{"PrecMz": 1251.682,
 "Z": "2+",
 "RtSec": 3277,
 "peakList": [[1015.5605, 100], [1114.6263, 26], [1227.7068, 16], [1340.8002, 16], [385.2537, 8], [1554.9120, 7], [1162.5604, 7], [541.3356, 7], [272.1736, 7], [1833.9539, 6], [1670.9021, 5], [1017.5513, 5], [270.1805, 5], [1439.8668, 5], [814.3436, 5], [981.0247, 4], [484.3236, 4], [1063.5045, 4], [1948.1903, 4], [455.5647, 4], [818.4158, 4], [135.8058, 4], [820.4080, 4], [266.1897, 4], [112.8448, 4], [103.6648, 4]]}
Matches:
  IVGEGLTYDDVLLVPAFSEVLPR (0.90)
Cleavages seen: 10 of 22
Protein match: Inosine-5'-monophosphate dehydrogenase (guaB, F0RFY9)
Position in protein: 8-30
Fragment ions:
1015.5605,y9
1114.6263,y10
1227.7068,y11
1340.8002,y12
385.2537,y3
1554.9120,y14
1162.5604,b11
272.1736,y2
270.1805,b3
1439.8668,y13
484.3236,y4
1063.5045,b10

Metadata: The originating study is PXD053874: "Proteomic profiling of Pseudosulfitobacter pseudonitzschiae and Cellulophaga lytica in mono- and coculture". Species in the dataset: Cellulophaga lytica and Pseudosulfitobacter pseudonitzschiae. Sample details: material: cells from agar colonies; medium: RMAR agar (1.2% agar). Proteins were subjected to digestion with trypsin. The mass spectrometer used was Orbitrap Exploris 480, with HCD as the fragmentation method.